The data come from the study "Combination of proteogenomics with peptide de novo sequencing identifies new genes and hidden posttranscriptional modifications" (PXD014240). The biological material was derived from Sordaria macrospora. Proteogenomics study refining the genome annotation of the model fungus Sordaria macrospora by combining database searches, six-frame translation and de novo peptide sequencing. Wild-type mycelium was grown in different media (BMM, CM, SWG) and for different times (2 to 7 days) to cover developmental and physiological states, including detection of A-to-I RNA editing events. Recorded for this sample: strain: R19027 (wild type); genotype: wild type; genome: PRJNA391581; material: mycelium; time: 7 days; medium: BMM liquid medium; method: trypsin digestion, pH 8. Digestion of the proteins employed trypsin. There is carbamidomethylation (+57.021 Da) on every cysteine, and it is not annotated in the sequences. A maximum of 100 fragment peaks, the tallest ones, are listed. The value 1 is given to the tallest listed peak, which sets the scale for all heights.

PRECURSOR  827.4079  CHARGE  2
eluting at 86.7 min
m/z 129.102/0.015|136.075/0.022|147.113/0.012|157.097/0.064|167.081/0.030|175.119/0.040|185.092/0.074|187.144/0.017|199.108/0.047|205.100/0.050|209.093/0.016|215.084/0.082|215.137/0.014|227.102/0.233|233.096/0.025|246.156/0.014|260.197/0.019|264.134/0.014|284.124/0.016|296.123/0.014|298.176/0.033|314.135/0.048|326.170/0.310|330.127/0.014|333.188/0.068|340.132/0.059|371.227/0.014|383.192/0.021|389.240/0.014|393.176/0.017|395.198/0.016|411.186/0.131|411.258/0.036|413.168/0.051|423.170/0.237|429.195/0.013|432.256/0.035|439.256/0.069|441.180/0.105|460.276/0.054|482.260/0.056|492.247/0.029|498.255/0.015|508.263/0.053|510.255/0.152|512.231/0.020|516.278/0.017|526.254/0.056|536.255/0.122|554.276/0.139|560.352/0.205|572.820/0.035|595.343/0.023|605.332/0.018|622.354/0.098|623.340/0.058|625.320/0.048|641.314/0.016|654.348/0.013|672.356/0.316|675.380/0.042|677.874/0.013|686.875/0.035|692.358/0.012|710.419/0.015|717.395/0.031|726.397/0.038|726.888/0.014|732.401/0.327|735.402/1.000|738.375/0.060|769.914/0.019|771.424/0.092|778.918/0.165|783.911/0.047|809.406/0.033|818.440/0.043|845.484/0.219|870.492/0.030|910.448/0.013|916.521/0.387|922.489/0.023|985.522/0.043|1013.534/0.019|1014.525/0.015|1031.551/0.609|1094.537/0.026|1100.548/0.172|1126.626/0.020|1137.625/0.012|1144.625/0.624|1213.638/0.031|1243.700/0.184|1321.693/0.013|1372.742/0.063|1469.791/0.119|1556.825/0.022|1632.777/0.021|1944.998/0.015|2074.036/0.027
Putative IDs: {"[-17.0265]-QPMTIDDVVPDAELK": "very strong, 99%"}
Modified residues: cyclisation to pyroglutamate on the N-terminus; Molecular formula: C72H116N16O26S; Matched intensity: 16%; Backbone bonds with an ion: 12 of 14; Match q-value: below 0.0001; Protein: U-box domain-containing protein (SMACR_04077, A0A8S8ZK50); Measured neutral mass: 1652.801 Da
Peaks accounted for: 147.113 (y1 +K), 260.197 (y2 +L), 389.240 (y3 +E), 460.276 (y4 +A), 672.356 (y6 +PD), 771.424 (y7 +V), 870.492 (y8 +V), 985.522 (y9 +D), 1100.548 (y10 +D), 1213.638 (y11 +I), 209.093 (b2 +[-17.0265]-QP), 340.132 (b3 +M), 441.180 (b4 +T), 129.102 (y1-H2O), 371.227 (y3-H2O), 654.348 (y6-H2O), 423.170 (b4-H2O), 536.255 (b5-H2O)